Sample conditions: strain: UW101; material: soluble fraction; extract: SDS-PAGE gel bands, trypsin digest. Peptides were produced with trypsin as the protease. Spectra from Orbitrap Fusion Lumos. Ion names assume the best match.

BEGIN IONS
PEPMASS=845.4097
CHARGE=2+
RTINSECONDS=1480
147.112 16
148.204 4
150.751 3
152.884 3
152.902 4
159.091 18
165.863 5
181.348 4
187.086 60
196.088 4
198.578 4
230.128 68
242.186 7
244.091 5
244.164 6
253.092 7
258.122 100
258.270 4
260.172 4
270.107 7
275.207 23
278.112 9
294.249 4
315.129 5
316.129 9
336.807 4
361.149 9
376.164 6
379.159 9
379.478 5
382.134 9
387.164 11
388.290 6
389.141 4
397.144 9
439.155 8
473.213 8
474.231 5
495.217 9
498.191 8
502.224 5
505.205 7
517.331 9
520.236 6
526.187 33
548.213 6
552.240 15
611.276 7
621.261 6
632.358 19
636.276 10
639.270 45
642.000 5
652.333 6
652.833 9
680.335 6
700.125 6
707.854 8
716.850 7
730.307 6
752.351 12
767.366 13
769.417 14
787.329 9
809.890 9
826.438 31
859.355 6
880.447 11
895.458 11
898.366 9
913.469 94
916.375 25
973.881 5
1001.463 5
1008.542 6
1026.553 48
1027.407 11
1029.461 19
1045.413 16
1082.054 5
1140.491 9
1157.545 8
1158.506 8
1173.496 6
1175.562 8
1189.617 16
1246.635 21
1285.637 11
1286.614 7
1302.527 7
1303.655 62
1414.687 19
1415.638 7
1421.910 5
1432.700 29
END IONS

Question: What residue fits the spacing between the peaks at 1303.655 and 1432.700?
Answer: The separation is 129.045, consistent with glutamate (E) at residue mass 129.043.

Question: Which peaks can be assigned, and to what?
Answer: y1 = 147.112 | y2 = 275.207 | y3 = 388.290 | y4 = 517.331 | y5 = 632.358 | y6 = 769.417 | y7 = 826.438 | y8 = 913.469 | y9 = 1026.553 | y10 = 1189.617 | y11 = 1246.635 | y12 = 1303.655 | y12++ = 652.333 | y13 = 1432.700 | y13++ = 716.850 | y14++ = 809.890 | b2 = 258.122 | b3 = 387.164 | b11 = 1173.496 | b12 = 1302.527 | y8-H2O = 895.458 | y9-H2O = 1008.542 | y12-H2O = 1285.637 | y13-H2O = 1414.687 | y13-H2O++ = 707.854 | a2 = 230.128 | internal IK = 242.186 | internal EGG = 244.091 | internal HD = 253.092 | internal GGY = 278.112 | internal WE = 316.129 | internal HDE = 382.134 | internal SGHD = 397.144 | internal GHDE = 439.155 | internal HDEI = 495.217 | W immonium = 159.091 | y12++ M+1 = 652.833

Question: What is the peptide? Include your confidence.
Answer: AWEGGYISGHDEIKK
Confidence: 99%
Alternatives: none